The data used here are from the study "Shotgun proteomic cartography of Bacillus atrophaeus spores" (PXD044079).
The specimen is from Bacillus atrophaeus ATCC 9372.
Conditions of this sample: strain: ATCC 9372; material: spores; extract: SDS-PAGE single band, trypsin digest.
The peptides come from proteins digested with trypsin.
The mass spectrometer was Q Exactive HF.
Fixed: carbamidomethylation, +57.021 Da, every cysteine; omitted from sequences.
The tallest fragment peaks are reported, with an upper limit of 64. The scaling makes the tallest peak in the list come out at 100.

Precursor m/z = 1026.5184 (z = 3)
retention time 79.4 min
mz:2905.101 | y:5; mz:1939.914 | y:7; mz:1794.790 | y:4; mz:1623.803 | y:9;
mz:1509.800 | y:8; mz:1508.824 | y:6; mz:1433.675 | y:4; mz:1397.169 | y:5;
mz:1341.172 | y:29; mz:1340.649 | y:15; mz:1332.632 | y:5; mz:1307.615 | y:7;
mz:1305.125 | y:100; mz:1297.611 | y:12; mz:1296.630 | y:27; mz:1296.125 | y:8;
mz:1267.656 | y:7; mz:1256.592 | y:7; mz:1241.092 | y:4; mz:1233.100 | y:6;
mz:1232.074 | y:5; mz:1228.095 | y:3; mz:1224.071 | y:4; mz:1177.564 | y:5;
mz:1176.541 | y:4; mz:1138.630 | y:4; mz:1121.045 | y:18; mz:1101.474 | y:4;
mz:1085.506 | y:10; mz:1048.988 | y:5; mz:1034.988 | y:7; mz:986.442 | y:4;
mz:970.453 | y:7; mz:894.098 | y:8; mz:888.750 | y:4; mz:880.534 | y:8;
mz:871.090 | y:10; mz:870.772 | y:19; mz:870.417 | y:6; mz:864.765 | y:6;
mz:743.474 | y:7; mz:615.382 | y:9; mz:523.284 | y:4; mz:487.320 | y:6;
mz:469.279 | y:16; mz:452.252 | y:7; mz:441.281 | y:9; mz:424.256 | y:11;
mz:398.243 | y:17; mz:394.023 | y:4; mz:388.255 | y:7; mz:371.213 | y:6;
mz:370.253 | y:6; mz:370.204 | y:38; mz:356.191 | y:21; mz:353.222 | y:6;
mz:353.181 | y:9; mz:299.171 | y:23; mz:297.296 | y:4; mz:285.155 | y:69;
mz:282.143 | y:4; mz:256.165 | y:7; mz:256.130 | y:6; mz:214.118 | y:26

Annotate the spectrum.
y3 388.26 | y4 487.32 | y5 615.38 | y6 743.47 | y7 880.53 | y10 1267.66 | y12 1508.82 | y13 1623.80 | y16²⁺ 970.45 | y17²⁺ 1034.99 | y18²⁺ 1085.51 | y19²⁺ 1121.05 | y20²⁺ 1177.56 | y21²⁺ 1228.10 | y22²⁺ 1256.59 | y23²⁺ 1305.13 | y24²⁺ 1340.65 | b2 214.12 | b3 285.16 | b4 398.24 | b5 469.28 | b12 1138.63 | b19 1939.91 | b23²⁺ 1232.07 | b24²⁺ 1296.13 | y23-NH3²⁺ 1296.63 | b5-NH3 452.25 | a5 441.28 | internal-PGT 256.13 | internal-ALA 256.17 | internal-NAL 299.17 | internal-QVQ 356.19 | internal-NALA 370.20

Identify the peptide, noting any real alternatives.
VNALAPGTIATESNDDLQEEEHKQVQLK
Probability: 0.99
Alternative assignments: none